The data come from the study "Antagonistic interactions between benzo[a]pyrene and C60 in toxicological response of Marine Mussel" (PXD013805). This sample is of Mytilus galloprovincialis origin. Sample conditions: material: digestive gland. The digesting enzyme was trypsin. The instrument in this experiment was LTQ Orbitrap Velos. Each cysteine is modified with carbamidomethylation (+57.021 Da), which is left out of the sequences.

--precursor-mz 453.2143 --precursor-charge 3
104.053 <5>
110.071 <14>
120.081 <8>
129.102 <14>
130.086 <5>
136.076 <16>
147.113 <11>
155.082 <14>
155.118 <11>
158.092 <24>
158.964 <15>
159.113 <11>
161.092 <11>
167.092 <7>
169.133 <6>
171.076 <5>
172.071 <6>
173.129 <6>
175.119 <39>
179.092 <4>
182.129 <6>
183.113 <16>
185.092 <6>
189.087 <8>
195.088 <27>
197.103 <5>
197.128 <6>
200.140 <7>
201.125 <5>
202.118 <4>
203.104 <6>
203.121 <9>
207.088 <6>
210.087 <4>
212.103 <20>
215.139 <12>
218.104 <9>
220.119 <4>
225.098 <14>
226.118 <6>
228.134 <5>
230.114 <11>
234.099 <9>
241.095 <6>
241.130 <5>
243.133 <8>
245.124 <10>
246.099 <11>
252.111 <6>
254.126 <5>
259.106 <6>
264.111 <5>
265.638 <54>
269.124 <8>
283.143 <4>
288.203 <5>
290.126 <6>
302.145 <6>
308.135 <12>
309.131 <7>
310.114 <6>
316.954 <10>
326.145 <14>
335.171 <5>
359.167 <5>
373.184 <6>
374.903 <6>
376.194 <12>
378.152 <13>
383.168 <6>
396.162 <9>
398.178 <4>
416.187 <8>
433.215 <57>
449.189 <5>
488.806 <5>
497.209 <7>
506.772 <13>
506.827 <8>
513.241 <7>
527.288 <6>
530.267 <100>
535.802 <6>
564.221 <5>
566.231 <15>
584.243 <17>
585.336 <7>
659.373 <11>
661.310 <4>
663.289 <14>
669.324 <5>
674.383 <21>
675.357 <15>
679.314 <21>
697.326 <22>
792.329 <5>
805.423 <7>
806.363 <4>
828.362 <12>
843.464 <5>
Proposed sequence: TSHGGGSIMPGGGSR (confident)
Modified residues: none
Formula: C53H88N20O20S
Precursor error: +0.5 ppm
Bonds covered: 10 of 14
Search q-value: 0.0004
Measured neutral mass: 1356.621 Da
Order taken from the database: T1-S2, G12-S14
Fragment ions:
ion	m/z
imm M	104.053
imm H	110.071
PG internal	155.082
y1-NH3	158.092
a2	161.092
HG-CO internal	167.092
b2-H2O	171.076
GGG internal	172.071
SI-CO internal	173.129
y1	175.119
SI-H2O internal	183.113
b2	189.087
HG internal	195.088
SH-CO internal	197.103
SI internal	201.125
SH-H2O internal	207.088
PGG internal	212.103
SH internal	225.098
y2-NH3	245.124
HGG internal	252.111
GGGS internal	259.106
y6++	265.638
PGGG internal	269.124
y3-NH3	302.145
b3-H2O	308.135
HGGG internal	309.131
b3	326.145
y4-NH3	359.167
y4	376.194
b4	383.168
y5-NH3	416.187
y5	433.215
b6	497.209
y6-NH3	513.241
y6	530.267
b7-H2O	566.231
b7	584.243
y7	661.310
b8-H2O	679.314
b8	697.326
b9	828.362